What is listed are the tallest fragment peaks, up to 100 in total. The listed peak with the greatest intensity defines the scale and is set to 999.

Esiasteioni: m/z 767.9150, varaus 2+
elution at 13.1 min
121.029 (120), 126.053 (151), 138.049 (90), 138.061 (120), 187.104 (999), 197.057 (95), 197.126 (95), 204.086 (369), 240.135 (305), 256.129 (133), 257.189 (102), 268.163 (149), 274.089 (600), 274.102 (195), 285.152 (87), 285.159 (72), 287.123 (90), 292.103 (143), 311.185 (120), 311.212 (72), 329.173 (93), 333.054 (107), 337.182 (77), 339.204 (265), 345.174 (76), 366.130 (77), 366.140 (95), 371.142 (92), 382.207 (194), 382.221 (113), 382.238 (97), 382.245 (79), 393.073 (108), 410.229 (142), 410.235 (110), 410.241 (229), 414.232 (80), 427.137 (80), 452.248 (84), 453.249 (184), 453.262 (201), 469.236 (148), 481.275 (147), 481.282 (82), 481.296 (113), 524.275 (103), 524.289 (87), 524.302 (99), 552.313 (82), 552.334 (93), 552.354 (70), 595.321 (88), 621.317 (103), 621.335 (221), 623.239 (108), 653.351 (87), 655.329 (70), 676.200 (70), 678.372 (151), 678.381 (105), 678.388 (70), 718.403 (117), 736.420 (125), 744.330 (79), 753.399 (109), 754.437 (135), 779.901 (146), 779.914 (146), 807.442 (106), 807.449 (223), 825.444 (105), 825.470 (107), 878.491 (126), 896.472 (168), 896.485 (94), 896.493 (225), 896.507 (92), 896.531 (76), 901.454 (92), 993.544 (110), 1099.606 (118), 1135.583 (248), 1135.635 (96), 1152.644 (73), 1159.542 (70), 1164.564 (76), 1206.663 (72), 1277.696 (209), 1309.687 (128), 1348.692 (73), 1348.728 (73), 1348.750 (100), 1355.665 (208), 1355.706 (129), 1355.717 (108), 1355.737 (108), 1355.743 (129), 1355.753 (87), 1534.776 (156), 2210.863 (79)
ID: AAPVAAATTAAPAAAAAPA
Conf.: 99%
Next best: none
Calculated monoisotopic mass: 1533.8151 Da; Mass error: +0.2 ppm; Explained intensity: 25%; Bond coverage: 12 of 18; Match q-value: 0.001; From protein: Large ribosomal subunit protein uL10 (RPLP0, P05388); Neutral mass: 1533.815 Da
Interpreted peaks:
* 187.10 = y2+
* 240.14 = b3+
* 339.20 = b4+
* 410.24 = b5+
* 1277.70 = b16+
* 382.21 = int(PAAAA)
* 453.25 = int(PAAAAA)
* 481.28 = b6+
* 993.54 = b12+
* 807.44 = b10-H2O+
* 825.44 = b10+
* 896.49 = b11+
* 653.35 = b8+
* 552.31 = b7+
* 382.25 = a5+
* 1348.73 = b17+
* 285.16 = int(AAAA)
* 1206.66 = b15+

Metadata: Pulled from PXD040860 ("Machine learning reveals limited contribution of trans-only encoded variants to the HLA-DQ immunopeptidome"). Source organism: Homo sapiens. Data were acquired on peptides that had not been treated with a protease. Instrument for these spectra: TripleTOF 5600.